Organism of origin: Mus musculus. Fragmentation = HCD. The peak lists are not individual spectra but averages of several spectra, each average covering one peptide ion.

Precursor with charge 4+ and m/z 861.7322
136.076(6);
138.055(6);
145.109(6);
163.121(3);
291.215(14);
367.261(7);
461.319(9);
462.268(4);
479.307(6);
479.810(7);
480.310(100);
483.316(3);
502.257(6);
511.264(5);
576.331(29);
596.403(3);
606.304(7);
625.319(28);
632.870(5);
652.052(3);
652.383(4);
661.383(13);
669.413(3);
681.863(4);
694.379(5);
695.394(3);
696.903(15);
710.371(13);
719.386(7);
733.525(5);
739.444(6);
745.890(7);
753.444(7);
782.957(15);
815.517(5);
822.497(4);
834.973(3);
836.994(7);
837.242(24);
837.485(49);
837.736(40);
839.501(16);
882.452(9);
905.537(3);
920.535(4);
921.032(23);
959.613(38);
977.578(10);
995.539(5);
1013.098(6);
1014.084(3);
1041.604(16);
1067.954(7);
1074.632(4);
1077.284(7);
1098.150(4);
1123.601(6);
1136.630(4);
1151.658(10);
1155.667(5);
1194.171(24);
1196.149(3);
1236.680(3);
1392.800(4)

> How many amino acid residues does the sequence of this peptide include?
A total of 25 residues.

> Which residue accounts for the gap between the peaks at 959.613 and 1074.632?
Difference 115.019, in line with aspartate (D) (residue mass 115.027).

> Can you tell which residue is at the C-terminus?
Lysine, symbol K.

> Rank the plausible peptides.
(itraq4)-S(ph)IRLPETIDLGALYLSMK(itraq4)DPEK(itraq4)GIK(itraq4)
Reliability: 0.85
Other possibilities: (itraq4)-SIRLPET(ph)IDLGALYLSMK(itraq4)DPEK(itraq4)GIK(itraq4) (confidence 0.10)
The peaks do not settle the modification site.

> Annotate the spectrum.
{"291.215": "y1", "461.319": "y3", "733.525": "y4", "367.261": "y4++", "959.613": "y6", "480.310": "y6++", "1074.632": "y7", "739.444": "y9++", "782.957": "y10++", "839.501": "y11++", "921.032": "y12++", "977.578": "y13++", "652.052": "y13+++", "1013.098": "y14++", "1041.604": "y15++", "1098.150": "y16++", "1155.667": "y17++", "694.379": "b4", "511.264": "b7++", "625.319": "b9++", "681.863": "b10++", "710.371": "b11++", "745.890": "b12++", "483.316": "b3-H3PO4", "596.403": "b4-H3PO4", "822.497": "b6-H3PO4", "502.257": "b7-H2O++", "1151.658": "b9-H3PO4", "576.331": "b9-H3PO4++", "632.870": "b10-H3PO4++", "661.383": "b11-H3PO4++", "1392.800": "b12-H3PO4", "696.903": "b12-H3PO4++", "753.444": "b13-H3PO4++", "834.973": "b14-H3PO4++", "1194.171": "b19-H3PO4++", "837.242": "prec-H3PO4++++", "606.304": "SMK(itraq4)D internal", "669.413": "PEK(itraq4)GI internal", "136.076": "Y immonium", "145.109": "whole tag", "652.383": "y13+++ isotope", "695.394": "b4 isotope", "837.485": "prec-H3PO4++++ isotope", "837.736": "prec-H3PO4++++ 2nd isotope"}

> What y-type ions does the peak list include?
y1, y3, y4, y6, y7, y9, y10, y11, y12, y13, y14, y15, y16 and y17.